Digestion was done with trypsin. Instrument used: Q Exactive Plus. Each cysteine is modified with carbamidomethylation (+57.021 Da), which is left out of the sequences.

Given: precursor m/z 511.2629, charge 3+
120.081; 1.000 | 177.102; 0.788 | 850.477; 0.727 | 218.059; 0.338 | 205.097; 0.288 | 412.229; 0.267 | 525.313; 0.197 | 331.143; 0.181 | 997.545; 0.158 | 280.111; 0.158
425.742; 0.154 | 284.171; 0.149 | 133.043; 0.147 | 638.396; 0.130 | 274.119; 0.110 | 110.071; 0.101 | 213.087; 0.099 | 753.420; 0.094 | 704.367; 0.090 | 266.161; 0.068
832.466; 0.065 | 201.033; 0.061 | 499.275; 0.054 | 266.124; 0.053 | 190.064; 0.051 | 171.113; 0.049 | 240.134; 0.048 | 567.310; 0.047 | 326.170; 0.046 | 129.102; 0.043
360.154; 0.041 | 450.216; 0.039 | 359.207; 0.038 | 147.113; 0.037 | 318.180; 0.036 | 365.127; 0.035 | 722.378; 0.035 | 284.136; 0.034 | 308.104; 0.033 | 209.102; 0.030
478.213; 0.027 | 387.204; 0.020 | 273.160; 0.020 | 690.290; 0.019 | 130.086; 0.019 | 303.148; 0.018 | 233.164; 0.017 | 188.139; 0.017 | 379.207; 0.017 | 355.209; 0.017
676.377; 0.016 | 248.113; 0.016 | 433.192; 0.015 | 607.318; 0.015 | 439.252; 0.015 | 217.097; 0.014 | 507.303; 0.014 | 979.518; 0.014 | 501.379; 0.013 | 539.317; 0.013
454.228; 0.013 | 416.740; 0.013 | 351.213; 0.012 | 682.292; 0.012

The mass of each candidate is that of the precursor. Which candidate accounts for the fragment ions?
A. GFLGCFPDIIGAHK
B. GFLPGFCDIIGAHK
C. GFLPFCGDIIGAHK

Candidate A, GFLGCFPDIIGAHK.

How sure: 99%
Ion assignments: y1 at 147.113; y2 at 284.171; y3 at 355.209; y4 at 412.229; y5 at 525.313; y6 at 638.396; y7 at 753.420; y8 at 850.477; y8++ at 425.742; y9 at 997.545; y9++ at 499.275; b2 at 205.097; b3 at 318.180; y1-H2O at 129.102; y1-NH3 at 130.086; y2-H2O at 266.161; y8-H2O at 832.466; y8-H2O++ at 416.740; a2 at 177.102; int. LG at 171.113; int. GC-CO at 190.064; int. AH at 209.102; int. PD at 213.087; int. GC at 218.059; int. GAH at 266.124; int. CF-CO at 280.111; int. CF at 308.104; int. PDI at 326.170; int. LGC at 331.143; int. FPD at 360.154; int. GCF at 365.127; int. IGAH at 379.207; int. PDII at 439.252; int. FLGC at 478.213; int. PDIIGA at 567.310; immonium H at 110.071; immonium F at 120.081; immonium C(cam) at 133.043